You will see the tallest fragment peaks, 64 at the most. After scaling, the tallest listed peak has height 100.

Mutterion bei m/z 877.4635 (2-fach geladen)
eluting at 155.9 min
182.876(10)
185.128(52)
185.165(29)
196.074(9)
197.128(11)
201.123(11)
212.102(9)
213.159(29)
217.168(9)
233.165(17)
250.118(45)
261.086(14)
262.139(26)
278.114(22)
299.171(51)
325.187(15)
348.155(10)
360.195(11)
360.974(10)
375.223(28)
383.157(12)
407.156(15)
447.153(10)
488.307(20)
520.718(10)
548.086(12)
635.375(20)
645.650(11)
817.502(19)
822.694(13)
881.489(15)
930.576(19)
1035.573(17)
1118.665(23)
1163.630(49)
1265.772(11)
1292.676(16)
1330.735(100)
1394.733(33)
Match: VIM(+15.99)PDSTIALVYM(+15.99)LR
Probability: 0.60
Close rivals: nothing close
Neutral mass: 1752.912 Da
Assignments:
- y12-CH4SO, 1330.735
- y12, 1394.733
- b2, 213.159
- a2, 185.165
- y8-CH4SO, 930.576
- y7, 881.489
- b3, 360.195
Probable second peptide in the scan: AINYEGAGTIEFLLDK (2+, m/z 877.45): b2 185.128, y2 262.139, b3 299.171, y3 375.223, y4 488.307, y5 635.375, y9 1035.573, y11 1163.630, y12 1292.676

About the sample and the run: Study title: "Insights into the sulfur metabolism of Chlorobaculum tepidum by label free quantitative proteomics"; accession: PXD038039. The sample was sourced from Chlorobaculum tepidum TLS. Sample conditions: material: whole cell lysate; time: 40 hours post incubation. The digestion used trypsin. Peptide fragmentation: HCD.